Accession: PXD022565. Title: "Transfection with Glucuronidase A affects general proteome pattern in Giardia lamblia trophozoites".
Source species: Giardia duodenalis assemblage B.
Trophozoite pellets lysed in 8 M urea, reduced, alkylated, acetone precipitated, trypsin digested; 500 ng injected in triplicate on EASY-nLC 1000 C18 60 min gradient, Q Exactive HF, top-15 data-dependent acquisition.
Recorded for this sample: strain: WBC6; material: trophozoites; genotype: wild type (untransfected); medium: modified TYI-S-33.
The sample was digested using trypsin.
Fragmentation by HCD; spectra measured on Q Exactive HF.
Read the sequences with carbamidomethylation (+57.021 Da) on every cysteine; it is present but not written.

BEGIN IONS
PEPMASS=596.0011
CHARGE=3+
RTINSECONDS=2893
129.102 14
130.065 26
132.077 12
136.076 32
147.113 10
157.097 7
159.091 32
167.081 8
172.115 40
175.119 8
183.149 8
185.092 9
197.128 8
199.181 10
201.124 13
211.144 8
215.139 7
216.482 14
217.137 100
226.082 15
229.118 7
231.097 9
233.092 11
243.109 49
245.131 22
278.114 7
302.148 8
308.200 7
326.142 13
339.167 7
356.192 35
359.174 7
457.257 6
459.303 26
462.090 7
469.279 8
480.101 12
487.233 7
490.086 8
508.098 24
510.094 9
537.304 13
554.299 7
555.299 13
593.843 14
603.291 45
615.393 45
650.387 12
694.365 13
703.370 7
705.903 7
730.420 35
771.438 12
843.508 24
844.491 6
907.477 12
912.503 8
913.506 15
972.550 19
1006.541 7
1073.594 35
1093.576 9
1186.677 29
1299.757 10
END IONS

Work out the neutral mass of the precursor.
The expression (m/z − 1.00728) × 3 evaluates to 1784.981 Da.

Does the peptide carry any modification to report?
The answer is no.

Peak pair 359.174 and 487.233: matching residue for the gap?
Observed 128.059, residue mass 128.059, matched to glutamine (Q).

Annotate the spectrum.
147.11 is y1 +K; 459.30 is y4 +GVR; 615.39 is y6 +GV; 308.20 is y6++; 730.42 is y7 +D; 843.51 is y8 +L; 972.55 is y9 +E; 1073.59 is y10 +T; 537.30 is y10++; 1186.68 is y11 +L; 593.84 is y11++; 1299.76 is y12 +I; 650.39 is y12++; 771.44 is y14++ +NQ; 245.13 is b2 +ML; 359.17 is b3 +N; 487.23 is b4 +Q; 129.10 is y1-H2O; 705.90 is y13-NH3++; 217.14 is a2; 157.10 is internal GV; 197.13 is internal LT-H2O; 201.12 is internal LD-CO; 215.14 is internal LT; 229.12 is internal LD; 231.10 is internal TE; 243.11 is internal NQ; 356.19 is internal LNQ; 469.28 is internal LNQI

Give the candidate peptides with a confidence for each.
MLNQILTELDGVGVRK
Confidence: 0.99

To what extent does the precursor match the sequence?
With a calculated m/z of 596.0012, the error comes to -0.2 ppm.